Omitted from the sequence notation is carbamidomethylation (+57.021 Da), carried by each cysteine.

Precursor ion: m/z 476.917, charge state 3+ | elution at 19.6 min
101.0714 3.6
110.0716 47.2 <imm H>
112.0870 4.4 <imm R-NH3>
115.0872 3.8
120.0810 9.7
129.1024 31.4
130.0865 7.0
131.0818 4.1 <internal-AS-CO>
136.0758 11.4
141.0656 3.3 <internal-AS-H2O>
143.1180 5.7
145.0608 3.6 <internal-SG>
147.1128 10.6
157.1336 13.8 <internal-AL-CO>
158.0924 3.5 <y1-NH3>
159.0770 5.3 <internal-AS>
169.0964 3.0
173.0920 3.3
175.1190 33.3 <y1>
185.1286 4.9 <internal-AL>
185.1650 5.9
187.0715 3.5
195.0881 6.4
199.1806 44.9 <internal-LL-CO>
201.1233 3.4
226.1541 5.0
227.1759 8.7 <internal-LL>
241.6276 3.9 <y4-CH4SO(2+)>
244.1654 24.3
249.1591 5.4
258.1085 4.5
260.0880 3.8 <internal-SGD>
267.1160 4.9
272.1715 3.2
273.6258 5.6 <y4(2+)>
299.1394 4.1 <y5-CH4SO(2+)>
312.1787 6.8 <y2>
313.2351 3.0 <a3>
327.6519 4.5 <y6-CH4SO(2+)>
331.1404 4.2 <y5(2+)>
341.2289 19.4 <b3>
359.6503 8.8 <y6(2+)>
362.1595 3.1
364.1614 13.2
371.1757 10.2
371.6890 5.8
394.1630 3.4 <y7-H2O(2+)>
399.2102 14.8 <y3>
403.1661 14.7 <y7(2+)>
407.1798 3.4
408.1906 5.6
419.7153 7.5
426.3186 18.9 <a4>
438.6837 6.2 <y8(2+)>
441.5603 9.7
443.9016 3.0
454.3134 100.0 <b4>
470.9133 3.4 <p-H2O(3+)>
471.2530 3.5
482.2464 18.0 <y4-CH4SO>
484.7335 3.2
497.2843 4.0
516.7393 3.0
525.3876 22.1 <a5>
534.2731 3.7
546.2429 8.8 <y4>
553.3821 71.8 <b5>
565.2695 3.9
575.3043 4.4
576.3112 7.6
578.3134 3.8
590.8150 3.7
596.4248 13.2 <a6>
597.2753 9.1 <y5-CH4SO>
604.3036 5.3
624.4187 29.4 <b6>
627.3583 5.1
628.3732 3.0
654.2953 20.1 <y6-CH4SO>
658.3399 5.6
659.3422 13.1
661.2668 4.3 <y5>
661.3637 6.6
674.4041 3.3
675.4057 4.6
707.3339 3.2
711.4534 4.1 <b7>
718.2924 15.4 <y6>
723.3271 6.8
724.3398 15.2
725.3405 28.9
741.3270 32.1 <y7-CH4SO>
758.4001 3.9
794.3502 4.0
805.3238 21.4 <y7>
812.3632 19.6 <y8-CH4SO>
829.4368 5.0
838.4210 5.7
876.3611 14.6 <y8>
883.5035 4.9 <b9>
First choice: RALLVASGDM[+15.9949]SHR (0.99)
Modified residues: oxidation on M10
Chemical formula: C58H101N21O19S
Neutral mass: 1427.729 Da
Residues the ladder does not order: R1-L3

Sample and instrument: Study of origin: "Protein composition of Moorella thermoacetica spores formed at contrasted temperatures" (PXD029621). The sample originates from Moorella thermoacetica ATCC 39073. Proteins were cut into peptides with trypsin. Recorded with HCD fragmentation (instrument: Exactive Plus).